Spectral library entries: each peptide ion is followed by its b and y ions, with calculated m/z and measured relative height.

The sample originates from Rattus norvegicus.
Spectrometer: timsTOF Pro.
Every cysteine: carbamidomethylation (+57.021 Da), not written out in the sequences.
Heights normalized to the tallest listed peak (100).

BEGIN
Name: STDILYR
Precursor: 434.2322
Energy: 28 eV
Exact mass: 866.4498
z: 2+
304.114,24% b3; 338.182,32% y2; 417.198,23% b4; 451.266,63% y3; 564.350,46% y4
679.377,100% y5; 780.425,32% y6
END

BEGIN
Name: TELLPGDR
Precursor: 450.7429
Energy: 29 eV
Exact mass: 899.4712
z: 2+
231.098,32% b2; 344.182,31% b3; 347.167,20% y3; 444.220,100% y4; 557.304,47% y5
670.388,81% y6; 799.431,9% y7
END

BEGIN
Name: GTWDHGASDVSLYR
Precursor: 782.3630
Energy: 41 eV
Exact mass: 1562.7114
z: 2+
338.182,35% y2; 451.266,19% y3; 460.183,31% b4; 538.298,14% y4; 597.242,31% b5
637.367,53% y5; 654.263,20% b6; 725.300,18% b7; 752.394,16% y6; 839.426,24% y7
910.463,29% y8; 927.359,13% b9; 967.484,100% y9; 1026.427,6% b10; 1104.543,30% y10
1113.460,10% b11; 1219.570,12% y11; 1389.607,7% b13; 1405.650,14% y12
END

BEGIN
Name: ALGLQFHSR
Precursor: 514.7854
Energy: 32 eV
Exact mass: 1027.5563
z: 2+
242.150,8% b3; 262.151,18% y2; 399.210,23% y3; 483.293,10% b5; 546.278,47% y4
630.361,12% b6; 674.337,78% y5; 767.420,4% b7; 787.421,19% y6; 844.442,100% y7
854.452,8% b8; 957.526,15% y8
END